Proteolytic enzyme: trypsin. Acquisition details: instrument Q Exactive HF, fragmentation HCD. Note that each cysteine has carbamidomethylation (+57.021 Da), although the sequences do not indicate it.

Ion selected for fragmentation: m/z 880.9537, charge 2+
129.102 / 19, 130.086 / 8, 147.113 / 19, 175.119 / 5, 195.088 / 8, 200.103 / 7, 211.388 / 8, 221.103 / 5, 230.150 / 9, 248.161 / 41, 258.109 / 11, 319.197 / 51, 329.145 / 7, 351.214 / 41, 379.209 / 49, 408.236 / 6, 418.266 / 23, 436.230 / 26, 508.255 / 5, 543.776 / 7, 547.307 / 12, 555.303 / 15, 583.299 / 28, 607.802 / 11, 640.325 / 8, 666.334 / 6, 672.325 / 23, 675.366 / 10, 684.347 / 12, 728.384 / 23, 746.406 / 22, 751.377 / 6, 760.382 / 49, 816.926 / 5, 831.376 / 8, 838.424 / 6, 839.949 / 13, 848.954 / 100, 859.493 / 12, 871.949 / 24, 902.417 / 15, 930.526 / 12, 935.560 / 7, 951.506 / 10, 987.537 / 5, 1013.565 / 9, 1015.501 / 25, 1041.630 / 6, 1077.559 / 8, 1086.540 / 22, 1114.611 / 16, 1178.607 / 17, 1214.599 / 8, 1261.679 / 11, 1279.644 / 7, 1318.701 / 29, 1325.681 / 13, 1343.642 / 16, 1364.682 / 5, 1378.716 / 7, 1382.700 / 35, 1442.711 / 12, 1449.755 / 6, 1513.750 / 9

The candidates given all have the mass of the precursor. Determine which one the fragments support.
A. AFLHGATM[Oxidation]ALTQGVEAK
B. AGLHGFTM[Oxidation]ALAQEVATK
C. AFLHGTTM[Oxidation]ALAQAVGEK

Select B (AGLHGFTM[Oxidation]ALAQEVATK).

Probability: 0.99
Peak assignments: 129.102 -> y1-H2O; 130.086 -> y1-NH3; 147.113 -> y1; 195.088 -> internal HG; 200.103 -> internal AQ; 230.150 -> y2-H2O; 248.161 -> y2; 258.109 -> internal QE; 319.197 -> y3; 329.145 -> internal AQE; 351.214 -> a4; 379.209 -> b4; 408.236 -> a5; 418.266 -> y4; 436.230 -> b5; 508.255 -> b10++; 543.776 -> b11++; 547.307 -> y5; 555.303 -> a6; 583.299 -> b6; 607.802 -> b12++; 666.334 -> b7-H2O; 672.325 -> b13++; 675.366 -> y6; 684.347 -> b7; 728.384 -> y14-CH4SO++; 746.406 -> y7; 751.377 -> y14-H2O++; 760.382 -> y14++; 816.926 -> y15++; 831.376 -> b8; 838.424 -> b9-CH4SO; 848.954 -> precursor-CH4SO++; 859.493 -> y8; 871.949 -> precursor-H2O++; 902.417 -> b9; 930.526 -> y9; 951.506 -> b10-CH4SO; 1013.565 -> y10-CH4SO; 1015.501 -> b10; 1077.559 -> y10; 1086.540 -> b11; 1114.611 -> y11-CH4SO; 1178.607 -> y11; 1214.599 -> b12; 1261.679 -> y12-CH4SO; 1279.644 -> b13-CH4SO; 1318.701 -> y13-CH4SO; 1325.681 -> y12; 1343.642 -> b13; 1364.682 -> y13-H2O; 1378.716 -> b14-CH4SO; 1382.700 -> y13; 1442.711 -> b14; 1449.755 -> b15-CH4SO; 1513.750 -> b15